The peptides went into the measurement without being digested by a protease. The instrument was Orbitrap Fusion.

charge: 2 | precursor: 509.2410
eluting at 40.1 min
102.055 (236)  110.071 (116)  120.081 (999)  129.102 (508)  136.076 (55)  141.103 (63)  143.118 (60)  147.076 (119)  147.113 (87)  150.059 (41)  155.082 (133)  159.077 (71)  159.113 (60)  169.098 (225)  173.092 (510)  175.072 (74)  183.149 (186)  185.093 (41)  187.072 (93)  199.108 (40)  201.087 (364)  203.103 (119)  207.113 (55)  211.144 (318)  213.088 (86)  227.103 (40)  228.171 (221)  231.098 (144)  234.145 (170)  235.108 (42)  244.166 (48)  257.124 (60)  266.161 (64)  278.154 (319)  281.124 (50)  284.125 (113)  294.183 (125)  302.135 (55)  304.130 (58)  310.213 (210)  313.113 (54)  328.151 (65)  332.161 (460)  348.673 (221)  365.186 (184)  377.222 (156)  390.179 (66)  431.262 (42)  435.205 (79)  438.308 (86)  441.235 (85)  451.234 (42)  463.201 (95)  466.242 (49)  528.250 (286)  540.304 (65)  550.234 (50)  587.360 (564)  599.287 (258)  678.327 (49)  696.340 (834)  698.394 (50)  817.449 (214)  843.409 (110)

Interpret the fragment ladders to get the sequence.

For precursor m/z 509.2410 and charge 2+: neutral mass 1016.467 Da.

Take water plus a proton (19.018) as the start and read the y series from the C-terminus:
y1 147.113: +128.095 = K
y2 234.145: +87.032 = S
y3 365.186: +131.041 = M
y4 528.250: +163.064 = Y
y5 599.287: +71.037 = A
y6 696.340: +97.053 = P
y7 843.409: +147.069 = F
Gap from the last y ion to MH+: 174.07 = possibly A + C, or S + S (order not shown)

So far the sequence reads <174.07>FPAYMSK, with masses in place of the unread parts.

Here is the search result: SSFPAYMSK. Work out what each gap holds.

- SS: calculated 174.064, observed 174.07
Total: 1016.464 Da calculated, 1016.467 Da from the precursor.

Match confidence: high
Explained peaks:
- 120.08: Imm-F
- 129.10: y(1)-H2O
- 136.08: Imm-Y
- 147.08: a(2)
- 147.11: y(1)
- 175.07: b(2)
- 234.15: y(2)
- 304.13: b(3)-H2O
- 332.16: SFP internal
- 348.67: y(6)^2
- 365.19: y(3)
- 463.20: PAYM internal
- 528.25: y(4)
- 550.23: PAYMS internal
- 599.29: y(5)
- 678.33: y(6)-H2O
- 696.34: y(6)
- 843.41: y(7)